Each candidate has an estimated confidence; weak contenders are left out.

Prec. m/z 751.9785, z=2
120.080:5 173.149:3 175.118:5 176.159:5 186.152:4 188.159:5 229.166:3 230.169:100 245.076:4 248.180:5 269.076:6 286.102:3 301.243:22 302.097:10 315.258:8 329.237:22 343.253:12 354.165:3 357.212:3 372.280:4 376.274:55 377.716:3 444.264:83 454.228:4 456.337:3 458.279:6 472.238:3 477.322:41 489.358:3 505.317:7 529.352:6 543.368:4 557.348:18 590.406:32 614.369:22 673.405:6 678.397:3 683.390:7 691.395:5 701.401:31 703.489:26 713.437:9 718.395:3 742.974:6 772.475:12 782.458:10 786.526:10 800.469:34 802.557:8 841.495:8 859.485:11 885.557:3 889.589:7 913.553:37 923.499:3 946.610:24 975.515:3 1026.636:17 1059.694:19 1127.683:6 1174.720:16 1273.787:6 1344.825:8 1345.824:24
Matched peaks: [(376.274, "y1 +K[TMT6plex]"), (477.322, "y2 +T"), (590.406, "y3 +I"), (703.489, "y4 +I"), (802.557, "y5 +V"), (889.589, "y6 +S"), (946.610, "y7 +G"), (1059.694, "y8 +I"), (1174.720, "y9 +D"), (329.237, "b1 +[TMT6plex]-V"), (444.264, "b2 +D"), (557.348, "b3 +I"), (614.369, "b4 +G"), (701.401, "b5 +S"), (800.469, "b6 +V"), (913.553, "b7 +I"), (1026.636, "b8 +I"), (1127.683, "b9 +T"), (683.390, "b5-H2O"), (782.458, "b6-H2O"), (301.243, "a1"), (529.352, "a3"), (673.405, "a5"), (772.475, "a6"), (885.557, "a7"), (742.974, "p-H2O++"), (357.212, "internal IGSV"), (230.169, "whole tag")]
Top hit: [TMT6plex]-VDIGSVIITK[TMT6plex]
Confidence in the match: almost certain
Mods: a TMT 6/10/11-plex tag on the N-terminus and a TMT 6/10/11-plex tag on K10; Calculated mass: 1501.9485 Da; Mass error: -4.0 ppm; Matched intensity: 76%; Bond coverage: 9 of 9; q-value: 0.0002; Protein: Signal recognition particle 54 kDa protein (Srp54k, Q8T3P8); Residues: 240-249; Organism: Drosophila melanogaster; Observed mass: 1501.942 Da

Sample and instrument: Sampled organism(s): Drosophila melanogaster. Thoraces (50 per sample) homogenised in 8 M urea, LysC/trypsin digestion, TMT 10-plex labelling, pooled, basic pH reverse-phase fractionation, acidic pH C18 nanoLC-MS/MS on Orbitrap Fusion, data-dependent HCD. Proteins were cut into peptides with trypsin. The measurements used Orbitrap Fusion as the mass spectrometer and HCD for fragmentation.